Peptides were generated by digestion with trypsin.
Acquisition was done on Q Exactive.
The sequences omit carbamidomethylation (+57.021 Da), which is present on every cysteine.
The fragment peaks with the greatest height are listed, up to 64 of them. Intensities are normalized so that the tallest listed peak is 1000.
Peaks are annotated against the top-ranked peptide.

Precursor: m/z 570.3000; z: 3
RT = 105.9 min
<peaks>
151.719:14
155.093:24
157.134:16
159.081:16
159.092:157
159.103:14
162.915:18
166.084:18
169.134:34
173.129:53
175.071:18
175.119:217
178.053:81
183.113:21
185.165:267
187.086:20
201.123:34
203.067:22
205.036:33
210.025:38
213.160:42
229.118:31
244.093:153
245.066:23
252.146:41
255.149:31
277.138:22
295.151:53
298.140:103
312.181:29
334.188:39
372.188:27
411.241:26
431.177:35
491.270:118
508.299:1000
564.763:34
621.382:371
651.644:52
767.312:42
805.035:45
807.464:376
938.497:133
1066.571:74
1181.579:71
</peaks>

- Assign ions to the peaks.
  175.119 is y_1 +R | 312.181 is y_2 +H | 411.241 is y_3 +V | 508.299 is y_4 +P | 621.382 is y_5 +L | 807.464 is y_6 +W | 938.497 is y_7 +M | 1066.571 is y_8 +Q | 1181.579 is y_9 +D | 213.160 is b_2 +VL | 295.151 is y_2-NH3 | 491.270 is y_4-NH3 | 185.165 is a_2 | 173.129 is internal SI-CO | 175.071 is internal DS-CO | 183.113 is internal SI-H2O | 201.123 is internal SI | 203.067 is internal DS | 229.118 is internal LD | 244.093 is internal DQ | 334.188 is internal PVH | 431.177 is internal DSID | 159.092 is immonium W

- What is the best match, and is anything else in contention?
  VLDSIDQMWLPVHR 99%

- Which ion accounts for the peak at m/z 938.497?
  Assignment for m/z 938.497: y_7, i.e. the last 7 residues (MWLPVHR), charge 1+.